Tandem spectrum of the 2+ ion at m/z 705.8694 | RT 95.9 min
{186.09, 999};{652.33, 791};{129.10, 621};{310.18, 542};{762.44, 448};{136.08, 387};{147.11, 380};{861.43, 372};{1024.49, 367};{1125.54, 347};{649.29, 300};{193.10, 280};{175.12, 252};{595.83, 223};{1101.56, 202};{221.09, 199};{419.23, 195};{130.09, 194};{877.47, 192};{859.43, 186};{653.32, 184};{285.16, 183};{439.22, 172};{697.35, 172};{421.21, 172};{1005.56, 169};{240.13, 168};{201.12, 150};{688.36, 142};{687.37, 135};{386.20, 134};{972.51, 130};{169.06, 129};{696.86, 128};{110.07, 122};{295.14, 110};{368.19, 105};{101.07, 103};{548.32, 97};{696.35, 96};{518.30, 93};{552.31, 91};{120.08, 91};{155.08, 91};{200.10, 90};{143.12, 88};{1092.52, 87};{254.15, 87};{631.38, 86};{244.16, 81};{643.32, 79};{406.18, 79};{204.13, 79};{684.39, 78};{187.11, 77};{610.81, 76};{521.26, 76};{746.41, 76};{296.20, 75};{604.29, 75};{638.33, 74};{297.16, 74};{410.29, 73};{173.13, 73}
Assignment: GYGQKDPLIEYK, 0.65; or GYGQKDPLLEYK, 0.35
Matched peaks (best match):
m/z 147.11: y1
m/z 310.18: y2
m/z 439.22: y3
m/z 552.31: y4
m/z 762.44: y6
m/z 877.47: y7
m/z 1005.56: y8
m/z 595.83: y10^2
m/z 221.09: b2
m/z 406.18: b4
m/z 649.29: b6
m/z 859.43: b8
m/z 972.51: b9
m/z 1101.56: b10
m/z 129.10: y1-H2O
m/z 130.09: y1-NH3
m/z 421.21: y3-H2O
m/z 193.10: a2
m/z 696.86: p-H2O^2
m/z 697.35: p-NH3^2
m/z 101.07: Imm-Q
m/z 136.08: Imm-Y

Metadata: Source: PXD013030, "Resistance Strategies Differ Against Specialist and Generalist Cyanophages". Sample details: organism: Synechococcus; treatment: cyanophage infection. The enzyme used for digestion was trypsin. Instrument: Q Exactive; fragmentation: HCD.